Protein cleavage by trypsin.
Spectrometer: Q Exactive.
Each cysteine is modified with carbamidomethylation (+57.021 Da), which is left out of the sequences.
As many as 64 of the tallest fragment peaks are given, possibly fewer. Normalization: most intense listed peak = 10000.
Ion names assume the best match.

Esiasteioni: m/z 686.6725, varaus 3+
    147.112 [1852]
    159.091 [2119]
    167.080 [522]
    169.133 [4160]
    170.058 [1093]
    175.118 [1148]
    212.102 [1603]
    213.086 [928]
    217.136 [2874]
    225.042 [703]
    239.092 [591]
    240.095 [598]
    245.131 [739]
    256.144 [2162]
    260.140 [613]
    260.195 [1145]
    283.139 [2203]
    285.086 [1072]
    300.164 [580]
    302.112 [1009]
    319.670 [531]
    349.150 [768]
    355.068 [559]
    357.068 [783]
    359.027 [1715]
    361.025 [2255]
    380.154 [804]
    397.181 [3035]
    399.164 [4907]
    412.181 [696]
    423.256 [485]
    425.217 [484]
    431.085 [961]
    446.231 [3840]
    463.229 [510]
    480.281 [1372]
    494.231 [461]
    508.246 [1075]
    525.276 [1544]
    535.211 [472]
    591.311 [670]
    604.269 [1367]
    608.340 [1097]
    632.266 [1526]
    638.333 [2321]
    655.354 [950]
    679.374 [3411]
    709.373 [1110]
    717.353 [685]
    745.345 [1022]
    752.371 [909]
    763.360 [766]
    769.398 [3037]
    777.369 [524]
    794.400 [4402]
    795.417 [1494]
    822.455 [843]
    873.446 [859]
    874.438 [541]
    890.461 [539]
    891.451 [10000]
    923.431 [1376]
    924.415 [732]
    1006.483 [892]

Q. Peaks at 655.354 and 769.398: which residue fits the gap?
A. Measured gap 114.044 versus residue mass 114.043: a match to asparagine (N).

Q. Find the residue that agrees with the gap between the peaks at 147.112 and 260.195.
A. The gap equals 113.083 and corresponds to leucine or isoleucine (L/I), which has a residue mass of 113.084.

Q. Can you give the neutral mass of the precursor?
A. 2056.996 Da; that is (m/z − 1.00728) times 3.

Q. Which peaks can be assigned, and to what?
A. 891.451 (y8), 399.164 (int PWD), 794.400 (y7), 446.231 (y8++), 679.374 (y6), 769.398 (b7), 397.181 (int PNAN), 217.136 (a2), 638.333 (b6-NH3), 283.139 (int PNA), 159.091 (imm. W), 147.112 (y1), 212.102 (int PN), 632.266 (int PN[+0.9840]AQGY), 480.281 (y4), 260.195 (y2), 608.340 (y5), 302.112 (int WD), 655.354 (b6), 213.086 (int DP), 752.371 (b7-NH3), 1006.483 (y9), 349.150 (int QGY), 245.131 (b2), 412.181 (int PN[+0.9840]AQ), 591.311 (y5-NH3), 260.140 (int MK), 319.670 (b6-NH3++), 777.369 (y7-NH3), 423.256 (y3), 425.217 (b8-NH3++), 494.231 (int PNANP)

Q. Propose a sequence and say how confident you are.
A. LMKPNANPWDPN[+0.9840]AQGYLK
Match probability: 98%
Also possible: n/a

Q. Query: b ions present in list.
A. b2, b6 and b7.

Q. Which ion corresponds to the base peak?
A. The peak at m/z 891.451 is y8: the last 8 residues (PNAQGYLK), charge 1+.

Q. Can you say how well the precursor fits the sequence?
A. Against the calculated m/z of 686.6753, the error is -4.1 ppm.